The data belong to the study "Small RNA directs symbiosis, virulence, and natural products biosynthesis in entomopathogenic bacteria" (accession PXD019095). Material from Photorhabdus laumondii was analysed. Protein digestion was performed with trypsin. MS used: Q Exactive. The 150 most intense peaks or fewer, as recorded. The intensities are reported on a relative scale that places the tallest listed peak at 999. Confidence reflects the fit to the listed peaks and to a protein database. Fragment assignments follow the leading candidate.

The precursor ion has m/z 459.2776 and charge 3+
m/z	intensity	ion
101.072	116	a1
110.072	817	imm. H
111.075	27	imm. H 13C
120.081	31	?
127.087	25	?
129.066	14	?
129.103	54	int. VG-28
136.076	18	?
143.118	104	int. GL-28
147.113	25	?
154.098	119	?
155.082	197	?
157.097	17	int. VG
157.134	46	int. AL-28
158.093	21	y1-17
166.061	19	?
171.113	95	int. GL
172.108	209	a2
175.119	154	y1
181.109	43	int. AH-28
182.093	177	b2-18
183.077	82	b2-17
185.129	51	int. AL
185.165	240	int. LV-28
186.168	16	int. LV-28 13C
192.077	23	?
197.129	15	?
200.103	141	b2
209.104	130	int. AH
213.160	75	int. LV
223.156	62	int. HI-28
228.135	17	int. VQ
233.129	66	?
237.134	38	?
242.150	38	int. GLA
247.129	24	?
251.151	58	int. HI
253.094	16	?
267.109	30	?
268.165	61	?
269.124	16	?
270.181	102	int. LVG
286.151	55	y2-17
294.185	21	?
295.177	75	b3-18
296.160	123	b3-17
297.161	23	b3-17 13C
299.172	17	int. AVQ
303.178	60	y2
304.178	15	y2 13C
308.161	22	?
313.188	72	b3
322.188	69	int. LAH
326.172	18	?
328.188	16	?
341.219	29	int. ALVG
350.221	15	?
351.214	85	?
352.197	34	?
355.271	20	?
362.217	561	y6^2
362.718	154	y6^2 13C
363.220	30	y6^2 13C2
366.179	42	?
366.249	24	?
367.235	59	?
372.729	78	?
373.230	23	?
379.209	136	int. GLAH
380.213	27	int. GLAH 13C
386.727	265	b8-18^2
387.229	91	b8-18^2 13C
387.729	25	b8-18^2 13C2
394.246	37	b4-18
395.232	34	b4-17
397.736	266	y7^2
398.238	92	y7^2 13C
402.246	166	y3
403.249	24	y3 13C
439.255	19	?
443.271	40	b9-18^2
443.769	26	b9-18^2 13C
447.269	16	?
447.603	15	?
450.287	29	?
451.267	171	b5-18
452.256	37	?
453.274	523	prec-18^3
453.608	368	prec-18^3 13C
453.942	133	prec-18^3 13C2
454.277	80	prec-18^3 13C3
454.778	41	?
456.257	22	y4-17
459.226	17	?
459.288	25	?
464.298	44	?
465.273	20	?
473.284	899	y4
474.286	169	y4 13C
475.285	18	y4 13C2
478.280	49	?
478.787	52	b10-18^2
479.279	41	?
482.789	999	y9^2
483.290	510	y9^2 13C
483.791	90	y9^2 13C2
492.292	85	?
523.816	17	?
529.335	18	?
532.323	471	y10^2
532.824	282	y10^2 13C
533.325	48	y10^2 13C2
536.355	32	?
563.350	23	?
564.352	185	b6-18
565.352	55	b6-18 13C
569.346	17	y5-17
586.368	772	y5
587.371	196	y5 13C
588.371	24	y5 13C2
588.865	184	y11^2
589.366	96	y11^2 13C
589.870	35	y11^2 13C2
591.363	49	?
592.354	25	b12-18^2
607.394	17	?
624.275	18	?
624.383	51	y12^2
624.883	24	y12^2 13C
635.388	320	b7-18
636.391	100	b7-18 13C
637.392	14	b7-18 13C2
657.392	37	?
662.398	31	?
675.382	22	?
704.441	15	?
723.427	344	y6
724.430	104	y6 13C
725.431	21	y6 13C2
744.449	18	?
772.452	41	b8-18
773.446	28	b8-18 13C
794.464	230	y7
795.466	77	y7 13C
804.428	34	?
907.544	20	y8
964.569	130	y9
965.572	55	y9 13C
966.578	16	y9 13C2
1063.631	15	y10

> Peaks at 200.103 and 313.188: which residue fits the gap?
The gap comes to 113.085. The residue that fits is leucine or isoleucine (L/I), residue mass 113.084.

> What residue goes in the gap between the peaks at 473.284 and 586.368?
Spacing 113.084 -> leucine or isoleucine (L/I), residue mass 113.084.

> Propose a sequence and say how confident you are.
#1 QALVGLAHIAVQR	99%

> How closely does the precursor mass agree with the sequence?
Theory gives m/z 459.2771; the error is then +1.0 ppm.

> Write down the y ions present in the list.
y1, y2, y3, y4, y5, y6, y7, y8, y9, y10, y11 and y12.